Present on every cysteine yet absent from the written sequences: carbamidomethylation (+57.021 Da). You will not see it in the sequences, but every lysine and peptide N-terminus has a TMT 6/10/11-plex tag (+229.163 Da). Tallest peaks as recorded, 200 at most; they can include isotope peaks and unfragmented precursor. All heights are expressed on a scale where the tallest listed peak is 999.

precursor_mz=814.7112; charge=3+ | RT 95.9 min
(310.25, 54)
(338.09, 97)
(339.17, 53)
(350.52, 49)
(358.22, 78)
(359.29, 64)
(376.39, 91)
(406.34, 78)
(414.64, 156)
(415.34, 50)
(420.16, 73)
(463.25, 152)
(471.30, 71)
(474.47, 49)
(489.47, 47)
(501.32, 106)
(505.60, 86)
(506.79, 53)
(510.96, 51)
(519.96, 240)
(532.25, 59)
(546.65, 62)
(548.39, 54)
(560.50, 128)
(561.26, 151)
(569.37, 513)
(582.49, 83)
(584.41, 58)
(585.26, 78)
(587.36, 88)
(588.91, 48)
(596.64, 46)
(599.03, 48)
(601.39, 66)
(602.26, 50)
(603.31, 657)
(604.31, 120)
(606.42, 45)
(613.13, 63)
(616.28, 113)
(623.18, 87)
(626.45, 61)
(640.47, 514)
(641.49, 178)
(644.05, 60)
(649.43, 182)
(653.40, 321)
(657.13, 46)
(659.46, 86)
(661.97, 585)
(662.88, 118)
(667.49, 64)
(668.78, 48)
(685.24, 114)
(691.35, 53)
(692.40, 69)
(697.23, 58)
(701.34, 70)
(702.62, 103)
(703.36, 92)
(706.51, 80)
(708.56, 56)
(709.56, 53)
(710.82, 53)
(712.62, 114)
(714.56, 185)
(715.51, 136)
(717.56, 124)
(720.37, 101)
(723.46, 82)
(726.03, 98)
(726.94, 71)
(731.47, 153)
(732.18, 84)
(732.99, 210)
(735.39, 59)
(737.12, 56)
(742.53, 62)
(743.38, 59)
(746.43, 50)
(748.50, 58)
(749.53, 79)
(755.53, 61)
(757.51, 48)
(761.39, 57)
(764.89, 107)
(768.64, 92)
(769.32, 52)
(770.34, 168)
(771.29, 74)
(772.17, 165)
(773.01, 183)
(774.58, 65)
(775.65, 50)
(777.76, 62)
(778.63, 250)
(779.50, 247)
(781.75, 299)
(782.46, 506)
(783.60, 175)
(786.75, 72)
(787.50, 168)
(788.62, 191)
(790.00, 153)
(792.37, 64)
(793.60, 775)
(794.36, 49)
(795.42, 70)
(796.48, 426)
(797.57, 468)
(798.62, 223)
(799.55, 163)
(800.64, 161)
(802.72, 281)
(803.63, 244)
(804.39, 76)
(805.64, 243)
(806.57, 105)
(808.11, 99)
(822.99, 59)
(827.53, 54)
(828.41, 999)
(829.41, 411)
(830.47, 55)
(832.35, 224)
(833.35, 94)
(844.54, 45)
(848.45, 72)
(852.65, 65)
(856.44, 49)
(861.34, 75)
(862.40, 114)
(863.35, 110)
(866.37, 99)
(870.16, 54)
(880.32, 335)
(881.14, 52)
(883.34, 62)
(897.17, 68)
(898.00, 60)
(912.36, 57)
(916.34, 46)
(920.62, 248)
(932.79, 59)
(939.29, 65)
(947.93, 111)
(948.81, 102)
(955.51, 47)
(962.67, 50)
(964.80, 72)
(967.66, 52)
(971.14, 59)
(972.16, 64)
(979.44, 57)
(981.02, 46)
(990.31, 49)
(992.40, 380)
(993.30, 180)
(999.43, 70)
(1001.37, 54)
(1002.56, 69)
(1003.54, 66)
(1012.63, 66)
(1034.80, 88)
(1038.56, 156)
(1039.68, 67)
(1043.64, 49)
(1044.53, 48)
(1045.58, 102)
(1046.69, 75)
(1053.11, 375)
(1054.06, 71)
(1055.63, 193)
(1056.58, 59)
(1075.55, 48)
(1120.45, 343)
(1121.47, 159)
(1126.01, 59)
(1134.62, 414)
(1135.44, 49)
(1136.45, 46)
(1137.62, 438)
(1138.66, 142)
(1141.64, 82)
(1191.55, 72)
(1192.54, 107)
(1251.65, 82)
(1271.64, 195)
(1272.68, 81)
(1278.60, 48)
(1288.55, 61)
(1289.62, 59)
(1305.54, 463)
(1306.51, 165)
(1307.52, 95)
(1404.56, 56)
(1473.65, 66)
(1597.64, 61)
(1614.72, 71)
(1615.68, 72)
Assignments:
338.09,y2
501.32,y3
616.28,y4
832.35,y6
992.40,y7
1120.45,y8
1191.55,y9
1305.54,y10
653.40,y10^2+
1404.56,y11
1614.72,y13
808.11,y13^2+
920.62,y15^2+
603.31,b4
828.41,b6
1038.56,b8
1137.62,b9
569.37,b9^2+
1251.65,b10
661.97,b11^2+
726.03,b12^2+
1053.11,b17^2+
1134.62,b18^2+
471.30,b3-18
585.26,b4-18
604.31,b4 isotope
829.41,b6 isotope
833.35,y6 isotope
993.30,y7 isotope
1039.68,b8 isotope
1121.47,y8 isotope
1138.66,b9 isotope
1306.51,y10 isotope
1615.68,y13 isotope
Assignment: DSGNPQPLVNAQCTDDYYR [99%]
Modifications: only the fixed ones; Elemental formula: C100[13C]4H157N28[15N]O37S; Theoretical neutral mass: 2441.1120 Da; Share of listed intensity explained: 33%; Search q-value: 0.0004; Protein match: Transient receptor potential cation channel subfamily V member 2 (TRPV2, Q9Y5S1); Residues: 144-162; Taxon: Homo sapiens

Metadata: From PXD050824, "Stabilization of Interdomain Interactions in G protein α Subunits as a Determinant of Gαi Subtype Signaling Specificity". Sample source (organism): Homo sapiens. The proteins had been digested by trypsin. These are CID spectra acquired on Orbitrap Fusion. Low-resolution MS/MS; allow 0.5 m/z on fragment masses.